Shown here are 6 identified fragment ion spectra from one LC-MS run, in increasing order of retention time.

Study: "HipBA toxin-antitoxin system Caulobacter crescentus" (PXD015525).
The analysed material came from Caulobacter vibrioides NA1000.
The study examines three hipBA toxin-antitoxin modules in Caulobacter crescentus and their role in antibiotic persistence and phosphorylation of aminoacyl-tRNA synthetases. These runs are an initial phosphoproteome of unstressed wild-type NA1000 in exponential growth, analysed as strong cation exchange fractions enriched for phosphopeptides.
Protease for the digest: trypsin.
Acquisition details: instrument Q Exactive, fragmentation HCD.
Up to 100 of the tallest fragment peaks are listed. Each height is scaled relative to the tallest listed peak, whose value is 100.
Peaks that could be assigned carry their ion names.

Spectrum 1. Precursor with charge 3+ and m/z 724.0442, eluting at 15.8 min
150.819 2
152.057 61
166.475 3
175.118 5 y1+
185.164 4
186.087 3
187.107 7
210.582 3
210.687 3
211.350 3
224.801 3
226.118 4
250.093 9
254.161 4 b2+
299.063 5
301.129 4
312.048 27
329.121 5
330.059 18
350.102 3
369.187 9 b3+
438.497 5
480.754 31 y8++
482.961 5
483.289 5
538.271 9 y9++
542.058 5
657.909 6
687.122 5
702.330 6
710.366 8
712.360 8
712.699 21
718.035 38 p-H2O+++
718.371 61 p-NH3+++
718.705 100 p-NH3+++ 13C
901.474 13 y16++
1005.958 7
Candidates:
  RPDRVVVGTDDERAQAVMR, 90%
Mods: none
Explained intensity: 52%
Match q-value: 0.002
Order taken from the database: R1-P2, R4-D10, E12-M18

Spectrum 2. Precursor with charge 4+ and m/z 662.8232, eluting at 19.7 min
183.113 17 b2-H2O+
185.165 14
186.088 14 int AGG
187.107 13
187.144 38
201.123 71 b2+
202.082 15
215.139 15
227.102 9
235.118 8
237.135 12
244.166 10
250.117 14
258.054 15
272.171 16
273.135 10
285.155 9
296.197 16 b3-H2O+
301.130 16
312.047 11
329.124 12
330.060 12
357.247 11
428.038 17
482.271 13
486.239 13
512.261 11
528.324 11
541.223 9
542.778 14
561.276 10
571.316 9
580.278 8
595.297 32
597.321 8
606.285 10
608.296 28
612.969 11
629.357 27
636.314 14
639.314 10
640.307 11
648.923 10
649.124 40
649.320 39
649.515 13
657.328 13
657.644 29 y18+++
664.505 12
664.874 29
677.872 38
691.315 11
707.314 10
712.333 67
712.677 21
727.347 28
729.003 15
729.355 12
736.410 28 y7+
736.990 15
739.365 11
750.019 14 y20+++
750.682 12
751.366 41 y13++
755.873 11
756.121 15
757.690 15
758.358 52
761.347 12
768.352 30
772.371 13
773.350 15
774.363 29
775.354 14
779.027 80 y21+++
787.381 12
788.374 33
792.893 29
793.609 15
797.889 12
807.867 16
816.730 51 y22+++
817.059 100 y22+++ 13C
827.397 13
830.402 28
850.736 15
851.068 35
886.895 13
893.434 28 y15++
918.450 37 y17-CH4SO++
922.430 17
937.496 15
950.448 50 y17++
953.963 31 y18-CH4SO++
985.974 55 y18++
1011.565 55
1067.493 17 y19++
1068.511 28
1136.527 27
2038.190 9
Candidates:
  VTLSNYAGGHM(+15.99)FYSRPDSGAAFRK, 90%
Mods: oxidation on M11
Explained intensity: 31%
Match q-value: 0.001
Order taken from the database: V1-T2, H10-M11, F12-D17, S18-K24

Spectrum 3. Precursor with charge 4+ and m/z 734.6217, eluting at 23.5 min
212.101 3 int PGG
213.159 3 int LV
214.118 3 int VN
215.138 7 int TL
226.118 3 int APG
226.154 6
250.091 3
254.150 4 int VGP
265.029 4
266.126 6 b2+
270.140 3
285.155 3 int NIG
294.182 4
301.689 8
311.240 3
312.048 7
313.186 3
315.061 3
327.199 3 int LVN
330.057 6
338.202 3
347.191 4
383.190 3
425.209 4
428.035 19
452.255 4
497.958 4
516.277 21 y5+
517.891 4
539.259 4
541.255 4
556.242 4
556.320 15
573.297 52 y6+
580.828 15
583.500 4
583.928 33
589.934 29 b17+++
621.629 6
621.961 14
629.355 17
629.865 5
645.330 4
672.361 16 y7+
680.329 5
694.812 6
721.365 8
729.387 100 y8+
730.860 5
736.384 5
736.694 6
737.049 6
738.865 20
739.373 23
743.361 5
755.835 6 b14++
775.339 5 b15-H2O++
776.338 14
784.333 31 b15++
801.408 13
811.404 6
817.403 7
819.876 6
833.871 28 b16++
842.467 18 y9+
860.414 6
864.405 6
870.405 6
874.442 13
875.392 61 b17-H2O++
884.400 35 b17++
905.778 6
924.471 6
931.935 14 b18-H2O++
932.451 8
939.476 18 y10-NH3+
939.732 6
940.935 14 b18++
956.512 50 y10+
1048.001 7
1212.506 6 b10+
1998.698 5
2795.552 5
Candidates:
  HQM(+15.99)PAYHLM(+15.99)APGGSGVTLVNIGVGPSNAK, 90%
Mods: oxidation on M3 and oxidation on M9
Explained intensity: 56%
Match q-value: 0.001
Order taken from the database: H1-Q2, M3-A10, P11-S14, P25-K29

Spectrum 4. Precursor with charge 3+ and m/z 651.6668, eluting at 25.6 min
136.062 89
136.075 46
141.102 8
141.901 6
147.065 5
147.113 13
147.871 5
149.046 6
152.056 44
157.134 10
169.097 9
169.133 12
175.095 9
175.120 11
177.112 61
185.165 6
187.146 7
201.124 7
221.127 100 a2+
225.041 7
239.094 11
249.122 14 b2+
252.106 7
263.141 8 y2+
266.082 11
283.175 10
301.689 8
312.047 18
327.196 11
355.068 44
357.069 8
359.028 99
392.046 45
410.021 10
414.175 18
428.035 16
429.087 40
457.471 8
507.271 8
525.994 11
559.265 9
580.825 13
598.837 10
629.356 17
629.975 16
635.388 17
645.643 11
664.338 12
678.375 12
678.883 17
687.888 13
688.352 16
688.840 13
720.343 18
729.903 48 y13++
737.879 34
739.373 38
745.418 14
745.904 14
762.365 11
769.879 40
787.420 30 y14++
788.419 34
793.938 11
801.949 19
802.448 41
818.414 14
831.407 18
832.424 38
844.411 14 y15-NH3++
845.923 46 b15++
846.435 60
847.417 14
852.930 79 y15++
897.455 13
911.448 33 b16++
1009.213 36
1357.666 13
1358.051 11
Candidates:
  TFMDGHRPPDRVIPAML, 90%
Mods: none
Explained intensity: 21%
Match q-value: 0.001
Order taken from the database: T1-F2, G5-A15

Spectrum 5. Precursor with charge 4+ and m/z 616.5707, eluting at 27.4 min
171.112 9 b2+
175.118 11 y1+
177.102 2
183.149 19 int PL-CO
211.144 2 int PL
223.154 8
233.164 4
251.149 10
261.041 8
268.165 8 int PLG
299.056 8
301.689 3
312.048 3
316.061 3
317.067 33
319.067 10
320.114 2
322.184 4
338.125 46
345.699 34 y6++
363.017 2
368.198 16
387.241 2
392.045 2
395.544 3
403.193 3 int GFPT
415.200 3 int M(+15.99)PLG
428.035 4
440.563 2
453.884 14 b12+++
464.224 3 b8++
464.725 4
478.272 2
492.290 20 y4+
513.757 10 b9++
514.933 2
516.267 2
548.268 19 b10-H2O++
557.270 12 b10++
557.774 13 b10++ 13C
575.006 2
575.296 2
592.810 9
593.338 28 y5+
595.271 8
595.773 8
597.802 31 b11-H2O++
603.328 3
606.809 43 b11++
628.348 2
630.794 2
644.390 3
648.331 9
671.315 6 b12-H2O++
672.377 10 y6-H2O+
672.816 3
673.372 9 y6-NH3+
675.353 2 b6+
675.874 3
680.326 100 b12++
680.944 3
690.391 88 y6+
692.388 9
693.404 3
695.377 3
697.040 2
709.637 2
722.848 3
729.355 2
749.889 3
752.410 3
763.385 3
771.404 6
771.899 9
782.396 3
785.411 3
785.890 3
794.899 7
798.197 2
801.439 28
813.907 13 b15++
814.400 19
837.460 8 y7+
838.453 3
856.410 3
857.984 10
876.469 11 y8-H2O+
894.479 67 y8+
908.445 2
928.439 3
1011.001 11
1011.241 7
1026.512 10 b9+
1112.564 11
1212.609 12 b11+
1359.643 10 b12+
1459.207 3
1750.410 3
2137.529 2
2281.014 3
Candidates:
  AVANYRHDVSVM(+15.99)PLGFPTGFLR, 99%
Mods: oxidation on M12
Explained intensity: 60%
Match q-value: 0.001
Order taken from the database: A1-V2, A3-R6, H7-D8, P13-L14, G19-L21

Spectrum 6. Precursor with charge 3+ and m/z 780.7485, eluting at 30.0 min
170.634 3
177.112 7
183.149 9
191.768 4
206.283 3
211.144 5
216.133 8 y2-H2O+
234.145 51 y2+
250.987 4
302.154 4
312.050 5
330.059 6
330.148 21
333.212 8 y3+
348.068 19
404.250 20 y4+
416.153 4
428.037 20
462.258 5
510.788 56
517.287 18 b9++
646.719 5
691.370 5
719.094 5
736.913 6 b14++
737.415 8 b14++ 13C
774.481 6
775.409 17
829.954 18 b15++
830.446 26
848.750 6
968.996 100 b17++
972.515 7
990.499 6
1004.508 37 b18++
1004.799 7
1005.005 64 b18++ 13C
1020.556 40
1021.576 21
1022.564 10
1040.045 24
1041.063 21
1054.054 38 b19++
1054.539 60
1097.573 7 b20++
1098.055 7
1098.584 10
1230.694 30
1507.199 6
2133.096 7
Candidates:
  (-17.03)-QVVAWRPGRPALSAWYDAVSK, 90%
Mods: cyclisation to pyroglutamate on the N-terminus
Explained intensity: 43%
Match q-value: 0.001
Order taken from the database: Q1-R9, P10-A14, Y16-D17